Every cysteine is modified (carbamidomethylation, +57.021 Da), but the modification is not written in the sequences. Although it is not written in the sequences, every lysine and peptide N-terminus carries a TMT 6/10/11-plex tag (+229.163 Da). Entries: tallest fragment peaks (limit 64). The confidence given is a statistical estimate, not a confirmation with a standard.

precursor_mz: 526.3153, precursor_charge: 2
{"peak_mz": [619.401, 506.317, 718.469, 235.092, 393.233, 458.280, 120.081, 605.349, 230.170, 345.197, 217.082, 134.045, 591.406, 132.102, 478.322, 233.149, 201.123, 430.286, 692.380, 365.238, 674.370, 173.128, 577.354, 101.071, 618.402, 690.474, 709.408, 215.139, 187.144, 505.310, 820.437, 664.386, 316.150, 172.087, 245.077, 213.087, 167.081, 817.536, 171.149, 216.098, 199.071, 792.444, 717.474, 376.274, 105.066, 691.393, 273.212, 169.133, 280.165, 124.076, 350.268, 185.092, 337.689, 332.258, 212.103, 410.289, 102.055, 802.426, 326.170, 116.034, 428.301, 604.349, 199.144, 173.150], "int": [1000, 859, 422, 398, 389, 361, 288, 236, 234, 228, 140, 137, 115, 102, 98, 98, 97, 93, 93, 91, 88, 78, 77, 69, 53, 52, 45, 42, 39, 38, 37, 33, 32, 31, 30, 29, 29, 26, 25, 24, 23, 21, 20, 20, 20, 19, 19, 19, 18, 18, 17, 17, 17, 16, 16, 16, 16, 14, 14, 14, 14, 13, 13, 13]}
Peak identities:
134.05: y1 +D
235.09: y2 +T
393.23: b1 +Y
506.32: b2 +L
619.40: b3 +I
718.47: b4 +V
817.54: b5 +V
116.03: y1-H2O
217.08: y2-H2O
316.15: y3-H2O
365.24: a1
478.32: a2
591.41: a3
690.47: a4
171.15: internal VV-CO
173.13: internal VT-CO
199.14: internal VV
201.12: internal VT
230.17: intact tag
Best hit: YLIVVTD (very high, 98%)
Calculated monoisotopic mass: 1050.6164 Da; Mass error: -0.3 ppm; Bond coverage: 6 of 6; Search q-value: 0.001; Protein match: Collagen alpha-1(VI) chain (COL6A1, P12109); Location: 152-158; Taxon: Homo sapiens; Measured neutral mass: 1050.616 Da; Specificity: one end was not made by the enzyme; Order not fixed by the main ion series: none

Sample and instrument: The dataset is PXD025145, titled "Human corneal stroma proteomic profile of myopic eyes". Species of origin: Homo sapiens. The sample: run type: fraction series; material: corneal stroma tissue (surgical lenticule); clinical group: myopia; tmt channels: low myopia (3 pools) and high myopia (3 pools); fraction: fraction 5. The sample was digested using trypsin. The peptide ions were fragmented by HCD; the mass spectrometer was Q Exactive.